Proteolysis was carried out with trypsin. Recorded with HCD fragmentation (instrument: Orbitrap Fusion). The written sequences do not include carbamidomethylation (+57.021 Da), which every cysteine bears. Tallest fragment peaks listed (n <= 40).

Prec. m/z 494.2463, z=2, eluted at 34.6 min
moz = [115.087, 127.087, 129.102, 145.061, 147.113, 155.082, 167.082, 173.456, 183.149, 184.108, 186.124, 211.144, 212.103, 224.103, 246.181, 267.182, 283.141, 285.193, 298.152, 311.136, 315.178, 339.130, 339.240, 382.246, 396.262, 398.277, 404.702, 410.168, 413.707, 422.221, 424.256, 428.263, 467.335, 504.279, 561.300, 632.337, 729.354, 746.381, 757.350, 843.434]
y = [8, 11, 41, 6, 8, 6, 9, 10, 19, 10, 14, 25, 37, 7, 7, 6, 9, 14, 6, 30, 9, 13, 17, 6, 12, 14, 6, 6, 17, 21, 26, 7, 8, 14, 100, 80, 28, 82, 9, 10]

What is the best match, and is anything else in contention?
SGPNAGTRID 99%

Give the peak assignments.
127.087 GP-28 internal
145.061 b2
155.082 GP internal
184.108 PN-28 internal
212.103 PN internal
224.103 b3-18
283.141 PNA internal
315.178 GTR internal
339.130 b4-17
410.168 b5-17
413.707 y8-17(2+)
422.221 y8(2+)
428.263 GTRI internal
504.279 y4
561.300 y5
632.337 y6
729.354 y7-17
746.381 y7
843.434 y8

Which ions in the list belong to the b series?
b2.

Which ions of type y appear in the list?
y4, y5, y6, y7 and y8.

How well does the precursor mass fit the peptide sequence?
That is an error of -0.1 ppm, since the calculated m/z is 494.2463.